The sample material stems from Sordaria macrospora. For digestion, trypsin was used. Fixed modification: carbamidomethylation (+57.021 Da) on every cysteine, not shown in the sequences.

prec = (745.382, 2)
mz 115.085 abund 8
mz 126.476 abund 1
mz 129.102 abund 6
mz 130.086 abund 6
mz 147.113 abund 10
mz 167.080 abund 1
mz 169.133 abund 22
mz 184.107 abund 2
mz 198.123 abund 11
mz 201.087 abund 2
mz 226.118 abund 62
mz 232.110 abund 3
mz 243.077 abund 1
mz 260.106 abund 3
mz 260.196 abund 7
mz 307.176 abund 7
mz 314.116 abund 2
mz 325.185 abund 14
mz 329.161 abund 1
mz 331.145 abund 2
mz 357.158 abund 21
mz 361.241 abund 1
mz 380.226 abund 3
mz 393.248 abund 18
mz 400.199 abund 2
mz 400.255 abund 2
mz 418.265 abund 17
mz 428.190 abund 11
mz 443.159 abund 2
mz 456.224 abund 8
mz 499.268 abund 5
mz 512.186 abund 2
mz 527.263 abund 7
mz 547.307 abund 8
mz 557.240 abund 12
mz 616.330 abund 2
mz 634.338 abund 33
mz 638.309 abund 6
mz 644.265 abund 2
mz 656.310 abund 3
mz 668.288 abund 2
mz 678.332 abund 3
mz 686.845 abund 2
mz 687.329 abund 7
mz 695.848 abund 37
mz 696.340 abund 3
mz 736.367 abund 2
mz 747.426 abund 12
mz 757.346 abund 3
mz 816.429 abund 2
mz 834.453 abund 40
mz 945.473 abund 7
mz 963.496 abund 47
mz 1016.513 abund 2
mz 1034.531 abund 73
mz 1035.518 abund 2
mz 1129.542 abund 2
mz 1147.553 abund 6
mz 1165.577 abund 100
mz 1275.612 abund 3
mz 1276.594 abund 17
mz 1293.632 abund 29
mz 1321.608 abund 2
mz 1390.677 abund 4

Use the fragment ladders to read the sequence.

The precursor, m/z 745.382 with charge state 2+, has neutral mass 1488.749 Da.

y series read C-terminus first; origin at water plus a proton (19.018):
y1 147.113: +128.095 = K
y2 260.196: +113.083 = L/I
y3 361.241: +101.045 = T
y4 418.265: +57.024 = G
y5 547.307: +129.042 = E
y6 634.338: +87.031 = S
y7 747.426: +113.088 = L/I
y8 834.453: +87.027 = S
y9 963.496: +129.043 = E
y10 1034.531: +71.035 = A
y11 1165.577: +131.046 = M
y12 1293.632: +128.055 = Q
y13 1390.677: +97.045 = P
Remainder from the last y ion to MH+: 99.08 = V

Beginning at a proton (1.007), read the b ions from the N-terminus:
b(n) 325.185: +324.178 = an unresolved gap
b(n) 456.224: +131.039 = M
b(n) 527.263: +71.039 = A
b(n) 656.310: +129.047 = E

Peptide match VPQMAESISEGTLK; calc. mass 1488.749 Da. The steps do not tell L from I, so the letters chosen there are not shown by the ladders.

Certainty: almost certain
Peaks accounted for: {"y1": 147.11, "y2": 260.20, "y3": 361.24, "y4": 418.27, "y5": 547.31, "y6": 634.34, "y7": 747.43, "y8": 834.45, "y9": 963.50, "y10": 1034.53, "y11": 1165.58, "y12": 1293.63, "y13": 1390.68, "y13++": 695.85, "b3": 325.19, "b4": 456.22, "b5": 527.26, "b6": 656.31, "y1-H2O": 129.10, "y1-NH3": 130.09, "y4-H2O": 400.26, "y6-H2O": 616.33, "y10-H2O": 1016.51, "y11-H2O": 1147.55, "y12-H2O": 1275.61, "y12-NH3": 1276.59, "y13-H2O++": 686.85, "y13-NH3++": 687.33, "b3-H2O": 307.18, "a2": 169.13, "a5": 499.27, "precursor-H2O++": 736.37, "int PQ-CO": 198.12, "int AE": 201.09, "int PQ": 226.12, "int QM-CO": 232.11, "int QM": 260.11, "int QMA": 331.15, "int PQM": 357.16, "int PQMAE": 557.24, "int PQMAES": 644.27}